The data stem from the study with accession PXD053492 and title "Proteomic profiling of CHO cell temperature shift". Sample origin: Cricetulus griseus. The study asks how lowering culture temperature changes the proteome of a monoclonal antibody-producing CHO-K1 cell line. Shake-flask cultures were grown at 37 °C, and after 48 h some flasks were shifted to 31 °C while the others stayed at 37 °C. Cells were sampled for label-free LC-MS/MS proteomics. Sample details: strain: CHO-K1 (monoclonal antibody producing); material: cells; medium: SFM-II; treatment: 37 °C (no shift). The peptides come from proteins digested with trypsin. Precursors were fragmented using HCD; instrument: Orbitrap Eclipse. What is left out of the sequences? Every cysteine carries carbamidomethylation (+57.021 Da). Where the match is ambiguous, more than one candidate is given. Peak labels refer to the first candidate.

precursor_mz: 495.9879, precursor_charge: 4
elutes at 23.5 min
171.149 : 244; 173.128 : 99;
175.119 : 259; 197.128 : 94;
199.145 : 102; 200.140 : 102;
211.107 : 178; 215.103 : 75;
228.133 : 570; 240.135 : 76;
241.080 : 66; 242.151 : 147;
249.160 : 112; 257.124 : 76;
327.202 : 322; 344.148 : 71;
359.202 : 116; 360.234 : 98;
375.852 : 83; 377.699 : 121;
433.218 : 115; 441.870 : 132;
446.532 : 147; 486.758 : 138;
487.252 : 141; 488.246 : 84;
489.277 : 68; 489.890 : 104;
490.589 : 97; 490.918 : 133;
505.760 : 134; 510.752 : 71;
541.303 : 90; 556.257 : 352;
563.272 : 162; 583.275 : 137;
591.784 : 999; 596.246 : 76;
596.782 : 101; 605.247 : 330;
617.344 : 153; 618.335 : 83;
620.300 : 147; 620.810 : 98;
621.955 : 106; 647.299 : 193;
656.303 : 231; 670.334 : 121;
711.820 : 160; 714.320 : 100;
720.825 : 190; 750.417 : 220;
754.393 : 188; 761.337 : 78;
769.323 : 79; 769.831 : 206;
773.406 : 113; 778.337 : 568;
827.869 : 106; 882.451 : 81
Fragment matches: 171.149 -> VV-CO internal; 175.119 -> y1; 199.145 -> VV internal; 200.140 -> a2; 211.107 -> b2-NH3; 215.103 -> VD internal; 228.133 -> b2; 257.124 -> QQ internal; 327.202 -> b3; 360.234 -> y3; 375.852 -> y9^3+; 377.699 -> y6^2+; 433.218 -> y7-NH3^2+; 489.277 -> y4; 505.760 -> y8^2+; 563.272 -> y9^2+; 583.275 -> y10-NH3^2+; 591.784 -> y10^2+; 647.299 -> y11-H2O^2+; 656.303 -> y11^2+; 670.334 -> b6; 711.820 -> y12-H2O^2+; 720.825 -> y12^2+; 754.393 -> y6; 769.831 -> y13-NH3^2+; 778.337 -> y13^2+; 827.869 -> y14^2+; 882.451 -> y7
Sequences that fit:
* VQVVDEEGDQQHQEGKR (0.99)
Modified residues: none; Calculated mass: 1979.9297 Da; Intensity explained: 60%; Bonds covered: 13 of 16; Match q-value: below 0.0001; Precursor neutral mass: 1979.922 Da; Residues the ladder does not order: V1-Q2, H12-Q13, G15-K16